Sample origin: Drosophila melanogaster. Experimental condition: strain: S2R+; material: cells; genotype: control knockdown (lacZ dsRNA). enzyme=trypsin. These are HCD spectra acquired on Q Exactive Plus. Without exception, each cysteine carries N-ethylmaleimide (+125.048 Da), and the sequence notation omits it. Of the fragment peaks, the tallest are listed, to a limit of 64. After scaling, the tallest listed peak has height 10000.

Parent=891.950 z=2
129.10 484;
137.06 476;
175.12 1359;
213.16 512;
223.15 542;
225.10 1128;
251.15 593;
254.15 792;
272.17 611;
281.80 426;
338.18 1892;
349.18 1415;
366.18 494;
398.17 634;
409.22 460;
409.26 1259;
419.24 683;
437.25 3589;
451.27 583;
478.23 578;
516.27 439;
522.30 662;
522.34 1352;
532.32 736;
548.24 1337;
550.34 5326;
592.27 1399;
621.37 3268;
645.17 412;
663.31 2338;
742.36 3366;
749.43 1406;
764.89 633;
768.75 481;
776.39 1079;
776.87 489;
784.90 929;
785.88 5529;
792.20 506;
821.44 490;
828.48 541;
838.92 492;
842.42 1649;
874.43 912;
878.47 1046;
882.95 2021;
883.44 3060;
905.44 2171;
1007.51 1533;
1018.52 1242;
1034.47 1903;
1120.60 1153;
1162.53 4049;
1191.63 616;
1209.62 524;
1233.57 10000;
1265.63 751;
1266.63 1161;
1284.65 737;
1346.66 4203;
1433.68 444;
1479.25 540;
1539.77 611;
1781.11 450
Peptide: VLSHLAQEEIANESSR
Confidence: 99%
Monoisotopic mass: 1781.8908 Da; Matched intensity: 80%
Ion assignments: y1 = 175.12, b2 = 213.16, int. HL-CO = 223.15, int. SH = 225.10, int. HL = 251.15, int. LSH = 338.18, y3 = 349.18, int. SHLA = 409.22, a4 = 409.26, b4-H2O = 419.24, b4 = 437.25, int. LSHL = 451.27, y4 = 478.23, a5 = 522.34, b5-H2O = 532.32, b5 = 550.34, y5 = 592.27, b6 = 621.37, y6 = 663.31, y13 2+ = 742.36, b7 = 749.43, y7 = 776.39, y14-H2O 2+ = 776.87, y14 2+ = 785.88, y15 2+ = 842.42, b8 = 878.47, prec-H2O 2+ = 882.95, prec-NH3 2+ = 883.44, y8 = 905.44, b9 = 1007.51, y9 = 1034.47, b10 = 1120.60, y10 = 1162.53, b11 = 1191.63, y11 = 1233.57, y12 = 1346.66